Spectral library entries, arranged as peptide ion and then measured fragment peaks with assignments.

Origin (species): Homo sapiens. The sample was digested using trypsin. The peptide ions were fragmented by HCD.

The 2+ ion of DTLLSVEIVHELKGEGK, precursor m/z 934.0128
[
129.103 196 y1-H2O+
136.076 62
147.112 64 y1+
199.071 170 b2-H2O+
201.123 107 int. LS
204.134 320 y2+
217.081 241 b2+
312.155 999 b3-H2O+
330.166 776 b3+
385.171 60
390.198 584 y4+
399.187 59
443.250 329 b4+
471.221 58
479.261 111 int. EIVH
480.247 61
498.259 239
508.289 60 int. HELK
512.274 270 b5-H2O+
518.294 297 y5+
530.278 137 b5+
611.343 222 b6-H2O+
631.378 226 y6+
669.379 62 y12++
712.888 256 y13++
740.385 135 b7-H2O+
742.395 62
758.391 191 b7+
760.421 379 y7+
769.427 162 y14++
769.931 226 y14++ iso1
794.403 72
826.471 137
832.952 59
870.469 65
876.497 70 y16++
876.991 127 y16++ iso1
897.479 641 y8+
907.483 133
912.498 124
912.991 168
925.014 344 parent-H2O++
996.546 460 y9+
1035.553 155
1037.498 123
1038.516 72
1107.611 58 b10+
1109.628 392 y10+
1166.542 232
1167.560 122
1196.647 378
1220.663 66 y11-H2O+
1221.668 133
1236.639 167 b11+
1238.669 782 y11+
1265.617 142
1266.627 149
1337.737 276 y12+
1349.732 146 b12+
1396.683 140
1424.775 787 y13+
1467.687 147
1477.833 129 b13+
1537.848 161 y14+
]
Estimated probability: 0.99

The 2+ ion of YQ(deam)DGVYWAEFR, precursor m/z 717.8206
[
119.050 66
120.081 20 F immonium
129.103 24
136.076 999 Y immonium
147.044 32
158.093 34 y1-NH3+
159.092 19 W immonium
175.119 122 y1+
181.061 23
181.097 109
190.098 20
190.123 35
202.087 172
220.097 26
226.119 19
227.067 45
235.145 18
244.130 39
247.108 23
265.119 406 a2+
272.125 123 int. DGV
275.104 38 b2-H2O+
284.089 24
292.130 62
293.113 161 b2+
302.099 28 int. Q(deam)DG
305.162 37 y2-NH3+
319.168 64
320.163 24 int. GVY
322.156 28 int. YW-CO
322.188 386 y2+
337.151 93
347.162 65
350.151 54 int. YW
355.162 82
373.176 25
383.158 59
387.167 24 int. WAE
390.130 18 b3-H2O+
408.141 60 b3+
416.193 24
435.189 27 int. DGVY
447.154 25 b4-H2O+
451.230 67 y3+
462.188 26
465.164 32 b4+
505.237 30 y4-NH3+
518.228 41
519.214 40
522.268 202 y4+
535.249 18
536.235 65
546.224 24 b5-H2O+
691.321 27 y5-NH3+
708.348 370 y5+
854.383 31 y6-NH3+
871.411 834 y6+
970.487 90 y7+
1027.502 315 y8+
1124.517 23 y9-H2O+
1125.506 25 y9-NH3+
1142.528 460 y9+
1253.556 36 y10-H2O+
1271.562 36 y10+
]
Estimated probability: 0.99

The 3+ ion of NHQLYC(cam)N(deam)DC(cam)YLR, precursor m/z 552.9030
[
116.017 56
119.050 66
120.081 200
129.102 165
130.087 59
133.043 351 C(cam) immonium
136.076 999 Y immonium
147.113 101
173.129 64
175.119 255 y1+
181.097 65
200.139 131
201.123 81
203.103 71
215.139 31
221.140 27
231.097 99
232.139 31
233.132 61
235.083 68 b2-NH3+
247.108 58
252.109 451 b2+
265.118 130
269.136 26
288.203 158 y2+
296.106 54
307.114 31
310.176 30
314.664 47
362.157 59 b3-H2O+
363.140 110 b3-NH3+
380.167 497 b3+
391.091 81 int. C(cam)N(deam)D
407.203 79
451.266 228 y3+
465.257 28 a4+
476.226 122 b4-NH3+
493.252 821 b4+
501.190 98 y7++
592.287 55
594.273 27 y4-NH3+
611.296 519 y4+
614.322 31
628.325 54
639.287 94 b5-NH3+
646.298 28
656.314 280 b5+
663.326 69
704.358 27
726.320 289 y5+
776.450 58
795.350 62
796.336 26
805.307 51
806.300 29
823.342 50 y6-H2O+
824.331 63 y6-NH3+
841.349 620 y6+
856.450 52
875.490 103
876.478 59
983.360 48 y7-H2O+
984.359 59 y7-NH3+
1001.380 292 y7+
]
Estimated probability: 0.99

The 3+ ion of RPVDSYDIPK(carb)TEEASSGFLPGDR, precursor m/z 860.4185
[
191.118 25
204.134 24
219.113 59
226.155 26
231.097 64 int. TE
252.134 26
269.161 121 int. PK(carb)
319.160 26
320.160 53
360.139 48 int. TEE
370.209 69 int. PK(carb)T
427.190 98 y4-NH3+
444.220 711 y4+
468.256 65 b4+
482.225 127
499.253 66 int. PK(carb)TE
557.305 160 y5+
595.303 44
611.270 53
628.295 65 int. PK(carb)TEE
699.327 62 int. PK(carb)TEEA
704.377 94 y6+
718.360 24 b6+
758.373 88
761.396 298 y7+
787.377 46 b13++
795.885 51
801.891 28
808.387 58 y15-H2O++
808.883 79 y15-NH3++
816.358 55 b7-NH3+
817.392 163 y15++
831.428 25
833.378 701 b7+
846.084 54
848.424 250 y8+
867.391 28
871.444 28
917.452 39 y9-H2O+
918.459 63
935.458 444 y9+
946.462 999 b8+
1006.496 243 y10+
1012.469 26
1017.488 27
1047.497 24 y19-H2O++
1055.538 86
1056.536 119
1060.541 122
1117.522 26 y11-H2O+
1135.535 160 y11+
1171.591 97
1173.559 24
1179.574 23
1180.562 55
1197.591 52 b10-NH3+
1214.603 57 b10+
1215.623 52
1242.596 29
1264.583 103 y12+
1280.609 27
1329.629 49
1365.620 177 y13+
1590.773 26
]
Estimated probability: 0.99

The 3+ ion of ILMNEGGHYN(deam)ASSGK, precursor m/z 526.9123
[
110.072 24 H immonium
129.102 85 y1-H2O+
130.086 34 y1-NH3+
147.113 61 y1+
169.133 80
186.124 32 y2-H2O+
199.180 659 a2+
201.069 37
204.134 102 y2+
216.098 31 int. NE-CO
217.137 95 int. LM-CO
226.082 25 int. NE-H2O
227.175 268 b2+
229.064 32
244.092 67 int. NE
245.132 41 int. LM
246.090 113 int. MN
252.108 18 int. GGH
291.166 92 y3+
359.176 30 int. LMN
375.133 47 int. MNE
378.198 67 y4+
432.695 52 y8++
449.236 158 y5+
455.969 20
461.208 31 y9++
489.718 140 y10++
495.195 21
545.234 147 y11-H2O++
554.239 112 y11++
559.233 47
564.263 114 y6+
564.732 21
593.248 40
593.747 40
594.237 61
598.238 32
602.254 34 y12-H2O++
602.748 96 y12-NH3++
611.260 500 y12++
616.745 97
626.235 61
641.234 20
659.261 47
667.775 72 y13-H2O++
668.268 138 y13-NH3++
676.780 999 y13++
682.258 36
724.315 28 y14-H2O++
727.324 199 y7+
733.321 345 y14++
773.282 21
789.292 26
864.385 97 y8+
904.322 65
921.407 73 y9+
960.421 21 y10-H2O+
975.358 30
978.427 309 y10+
1017.407 19
1089.454 35 y11-H2O+
1107.469 116 y11+
1221.513 107 y12+
1232.488 29
]
Estimated probability: 0.99